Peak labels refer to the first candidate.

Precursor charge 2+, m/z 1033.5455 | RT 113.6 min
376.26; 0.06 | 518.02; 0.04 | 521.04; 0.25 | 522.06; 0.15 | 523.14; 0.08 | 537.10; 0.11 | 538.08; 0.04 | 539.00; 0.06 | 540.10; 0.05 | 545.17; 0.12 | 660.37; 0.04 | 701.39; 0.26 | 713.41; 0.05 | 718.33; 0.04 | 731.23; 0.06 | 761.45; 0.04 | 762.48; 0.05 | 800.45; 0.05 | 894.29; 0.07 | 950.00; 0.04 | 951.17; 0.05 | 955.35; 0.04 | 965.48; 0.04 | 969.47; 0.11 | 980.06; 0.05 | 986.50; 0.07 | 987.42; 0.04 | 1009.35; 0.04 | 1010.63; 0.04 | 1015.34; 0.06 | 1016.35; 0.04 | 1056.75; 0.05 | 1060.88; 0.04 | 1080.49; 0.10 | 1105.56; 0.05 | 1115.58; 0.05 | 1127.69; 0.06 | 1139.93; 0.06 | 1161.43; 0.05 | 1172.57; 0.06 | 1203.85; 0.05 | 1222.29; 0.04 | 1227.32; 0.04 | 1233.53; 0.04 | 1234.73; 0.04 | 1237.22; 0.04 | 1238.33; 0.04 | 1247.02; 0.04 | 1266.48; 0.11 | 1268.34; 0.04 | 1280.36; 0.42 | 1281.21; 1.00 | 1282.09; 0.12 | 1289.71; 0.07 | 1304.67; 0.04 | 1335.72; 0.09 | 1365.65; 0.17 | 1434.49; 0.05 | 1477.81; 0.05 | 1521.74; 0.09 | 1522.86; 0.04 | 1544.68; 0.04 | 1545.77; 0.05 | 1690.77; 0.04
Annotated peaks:
- y1+, 376.26
- b3+, 545.17
- y4+, 701.39
- b5-H2O+, 713.41
- b5+, 731.23
- y11++, 761.45
- y5+, 800.45
- b6+, 894.29
- y6-NH3+, 969.47
- y6+, 986.50
- y6+ isotope, 987.42
- b8+, 1080.49
- y7+, 1115.58
- y8+, 1172.57
- b9+, 1266.48
- y9+, 1335.72
- b10+, 1365.65
- y11+, 1521.74
- y11+ isotope, 1522.86
What it could be:
  [+229.1629]-EADSVYGEWVPVEK[+229.1629] - 99%
PTMs: a TMT 6/10/11-plex tag on the N-terminus and a TMT 6/10/11-plex tag on K14
Theoretical neutral mass: 2065.0774 Da
Precursor error: -0.4 ppm
Intensity explained: 29%
Cleavages seen: 8 of 13
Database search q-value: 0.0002
Taxon: Homo sapiens
Order not fixed by the main ion series: E1-D3, S4-V5, P11-E13

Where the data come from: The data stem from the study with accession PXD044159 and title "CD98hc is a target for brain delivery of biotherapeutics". Taxonomy: Homo sapiens. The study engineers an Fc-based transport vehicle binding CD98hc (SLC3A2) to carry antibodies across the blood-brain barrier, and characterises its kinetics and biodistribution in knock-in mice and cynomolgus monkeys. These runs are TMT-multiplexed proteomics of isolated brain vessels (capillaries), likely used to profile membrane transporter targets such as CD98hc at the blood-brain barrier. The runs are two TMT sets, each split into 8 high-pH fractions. Peptides were produced with trypsin as the protease. Precursors were fragmented using CID; instrument: Orbitrap Fusion. The fragment scans are low resolution (about ±0.5 m/z).